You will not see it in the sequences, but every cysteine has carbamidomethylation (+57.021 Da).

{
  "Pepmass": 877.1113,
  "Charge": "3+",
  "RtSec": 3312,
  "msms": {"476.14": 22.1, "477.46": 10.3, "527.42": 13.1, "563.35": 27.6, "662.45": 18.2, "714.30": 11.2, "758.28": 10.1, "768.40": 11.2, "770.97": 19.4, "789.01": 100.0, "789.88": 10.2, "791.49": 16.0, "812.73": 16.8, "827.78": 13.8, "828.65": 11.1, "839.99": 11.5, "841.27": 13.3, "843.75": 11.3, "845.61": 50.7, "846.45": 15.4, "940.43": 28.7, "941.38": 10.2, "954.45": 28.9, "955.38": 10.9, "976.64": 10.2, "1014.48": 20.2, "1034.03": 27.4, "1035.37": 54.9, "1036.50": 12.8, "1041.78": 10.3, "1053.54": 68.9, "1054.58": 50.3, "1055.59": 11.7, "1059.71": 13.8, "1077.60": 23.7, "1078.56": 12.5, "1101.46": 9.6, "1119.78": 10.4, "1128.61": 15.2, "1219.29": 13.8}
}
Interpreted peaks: y4 = 476.14; y5 +S = 563.35; y6 +V = 662.45; y7 +E = 791.49; y9 +DE = 1035.37; y14 2+ = 789.01; y15 2+ +L = 845.61; y19 2+ = 1059.71; b7 = 768.40; b9 +TA = 940.43; b10 +L = 1053.54; b19 2+ = 1034.03; b20 2+ +S = 1077.60; b23-H2O 2+ = 1219.29; b9 isotope = 941.38; y9 isotope = 1036.50; b10 isotope = 1054.58
Candidate: LVEAVQQTALPESEVDEEVSTTVR 90%
Chemical formula: C111H185N29O44
Calculated monoisotopic mass: 2628.3130 Da
Mass error: -0.4 ppm
Matched intensity: 64%
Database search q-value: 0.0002
Taxon: Trypanosoma cruzi
Measured neutral mass: 2628.312 Da

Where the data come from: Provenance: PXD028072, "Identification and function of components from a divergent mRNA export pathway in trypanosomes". Taxon: Trypanosoma cruzi Dm28c. Recorded for this sample: strain: Dm28c; genotype: wild type. The protein sample was treated with trypsin for digestion. Run on LTQ Orbitrap XL ETD. Fragment tolerance: 0.5 m/z.